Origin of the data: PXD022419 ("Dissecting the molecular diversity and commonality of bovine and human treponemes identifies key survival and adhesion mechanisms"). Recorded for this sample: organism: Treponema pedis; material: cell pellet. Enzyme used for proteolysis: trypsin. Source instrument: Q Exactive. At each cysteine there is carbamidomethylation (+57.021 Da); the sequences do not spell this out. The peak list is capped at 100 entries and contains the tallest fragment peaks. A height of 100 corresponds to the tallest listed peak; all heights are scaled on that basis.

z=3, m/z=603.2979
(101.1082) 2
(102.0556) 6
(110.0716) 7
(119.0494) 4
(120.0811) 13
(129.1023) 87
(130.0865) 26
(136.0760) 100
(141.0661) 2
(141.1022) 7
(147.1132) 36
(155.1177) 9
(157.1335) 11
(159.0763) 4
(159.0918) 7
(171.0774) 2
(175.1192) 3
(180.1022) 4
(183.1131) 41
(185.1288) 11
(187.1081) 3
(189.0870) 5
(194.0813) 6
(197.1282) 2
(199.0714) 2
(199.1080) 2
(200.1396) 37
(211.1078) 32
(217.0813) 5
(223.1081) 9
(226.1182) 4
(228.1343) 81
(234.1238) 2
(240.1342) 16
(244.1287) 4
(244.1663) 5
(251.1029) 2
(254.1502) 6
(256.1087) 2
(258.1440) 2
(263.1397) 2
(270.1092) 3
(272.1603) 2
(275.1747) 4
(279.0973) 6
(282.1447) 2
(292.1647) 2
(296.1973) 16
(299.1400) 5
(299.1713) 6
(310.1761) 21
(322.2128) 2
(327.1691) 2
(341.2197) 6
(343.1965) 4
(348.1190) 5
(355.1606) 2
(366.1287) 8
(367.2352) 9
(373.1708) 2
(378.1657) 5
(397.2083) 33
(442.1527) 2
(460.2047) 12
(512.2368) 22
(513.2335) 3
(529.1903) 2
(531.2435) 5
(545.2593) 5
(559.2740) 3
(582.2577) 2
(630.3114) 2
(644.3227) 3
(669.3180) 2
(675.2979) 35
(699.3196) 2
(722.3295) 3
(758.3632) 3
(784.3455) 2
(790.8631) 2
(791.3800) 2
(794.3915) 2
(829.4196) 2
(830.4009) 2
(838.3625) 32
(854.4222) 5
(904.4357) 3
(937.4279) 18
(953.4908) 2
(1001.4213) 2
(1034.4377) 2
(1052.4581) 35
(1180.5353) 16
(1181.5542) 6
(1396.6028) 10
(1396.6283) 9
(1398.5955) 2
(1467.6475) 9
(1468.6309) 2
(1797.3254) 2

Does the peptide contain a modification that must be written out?
Modifications to report: none.

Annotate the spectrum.
Imm-K at 101.1082 | Imm-E at 102.0556 | y1-H2O at 129.1023 | y1-NH3 at 130.0865 | Imm-Y at 136.0760 | int. AS-H2O at 141.0661 | y1 at 147.1132 | int. LA-CO at 157.1335 | int. AS at 159.0763 | int. LA at 185.1288 | int. SE-CO at 189.0870 | int. SE-H2O at 199.0714 | y3^2 at 199.1080 | a2 at 200.1396 | b2-NH3 at 211.1078 | int. SE at 217.0813 | int. SY-CO at 223.1081 | b2 at 228.1343 | int. EK-H2O at 240.1342 | int. KD at 244.1287 | int. SY at 251.1029 | int. LAS-H2O at 254.1502 | int. EK at 258.1440 | int. VY at 263.1397 | int. LAS at 272.1603 | int. YD at 279.0973 | y2-H2O at 292.1647 | int. NLA at 299.1713 | y2 at 310.1761 | b3 at 341.2197 | int. KDV at 343.1965 | int. YDS-H2O at 348.1190 | int. EKD-H2O at 355.1606 | int. YDS at 366.1287 | int. EKD at 373.1708 | int. DVY at 378.1657 | y3 at 397.2083 | int. SEKD at 460.2047 | y4 at 512.2368 | int. YYDS at 529.1903 | y5 at 675.2979 | y6 at 838.3625 | b8-NH3 at 854.4222 | precursor^2 at 904.4357 | y7 at 937.4279 | b9-NH3 at 953.4908 | y8-H2O at 1034.4377 | y8 at 1052.4581 | y11 at 1396.6283

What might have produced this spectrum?
LNLASEKDVYYDSYK 0.99

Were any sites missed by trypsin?
The sequence shows 1: after K7.

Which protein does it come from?
Phosphatase/nucleotidase (TPE_0660, S6A320, Treponema pedis), residues 543 to 557.

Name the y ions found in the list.
y1, y2, y3, y4, y5, y6, y7, y8 and y11.